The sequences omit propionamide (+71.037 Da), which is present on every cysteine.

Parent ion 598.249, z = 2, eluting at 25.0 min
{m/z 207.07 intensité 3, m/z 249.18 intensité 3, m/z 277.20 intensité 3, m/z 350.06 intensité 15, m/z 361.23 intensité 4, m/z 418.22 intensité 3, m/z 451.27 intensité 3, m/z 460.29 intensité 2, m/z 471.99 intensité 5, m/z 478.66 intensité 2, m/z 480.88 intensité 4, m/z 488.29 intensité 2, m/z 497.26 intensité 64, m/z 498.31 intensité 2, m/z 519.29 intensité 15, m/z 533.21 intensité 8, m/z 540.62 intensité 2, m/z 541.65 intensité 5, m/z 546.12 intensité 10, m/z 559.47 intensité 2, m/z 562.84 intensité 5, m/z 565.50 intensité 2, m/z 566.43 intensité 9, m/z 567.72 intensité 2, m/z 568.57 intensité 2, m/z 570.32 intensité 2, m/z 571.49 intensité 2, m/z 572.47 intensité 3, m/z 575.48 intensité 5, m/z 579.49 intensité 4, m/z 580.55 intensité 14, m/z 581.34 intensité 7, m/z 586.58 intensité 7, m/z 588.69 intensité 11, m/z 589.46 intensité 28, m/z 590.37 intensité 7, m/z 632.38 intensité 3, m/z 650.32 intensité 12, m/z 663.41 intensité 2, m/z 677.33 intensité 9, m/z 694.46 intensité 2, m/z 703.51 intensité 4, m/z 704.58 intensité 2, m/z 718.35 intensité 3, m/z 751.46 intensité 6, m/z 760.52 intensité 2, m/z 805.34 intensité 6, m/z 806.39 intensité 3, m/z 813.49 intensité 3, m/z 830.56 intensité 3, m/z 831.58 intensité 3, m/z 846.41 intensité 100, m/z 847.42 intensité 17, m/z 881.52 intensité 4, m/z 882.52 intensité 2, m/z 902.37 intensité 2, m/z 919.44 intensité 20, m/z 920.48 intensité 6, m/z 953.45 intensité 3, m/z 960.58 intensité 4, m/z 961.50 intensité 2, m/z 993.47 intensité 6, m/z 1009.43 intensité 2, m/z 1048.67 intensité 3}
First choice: AMM[Oxidation]PVMGDDGR
Assignment confidence: very high, 99%
PTMs: oxidation on M3 | Explained intensity: 56% | Backbone bonds with an ion: 5 of 10
Interpreted peaks: 846.41 (y(8)) | 497.26 (y(9)(2+)) | 589.46 (precursor-H2O(2+)) | 847.42 (y(8) M+1) | 350.06 (b(3)) | 519.29 (y(5)) | 650.32 (y(6)) | 546.12 (b(5)) | 677.33 (b(6)) | 562.84 (y(10)(2+)) | 632.38 (y(6)-H2O)

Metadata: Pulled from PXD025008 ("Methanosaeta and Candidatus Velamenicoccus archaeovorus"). The sample was digested using trypsin. The spectra come from LTQ Orbitrap Velos, and fragmentation was by CID. Fragment tolerance: 0.5 m/z.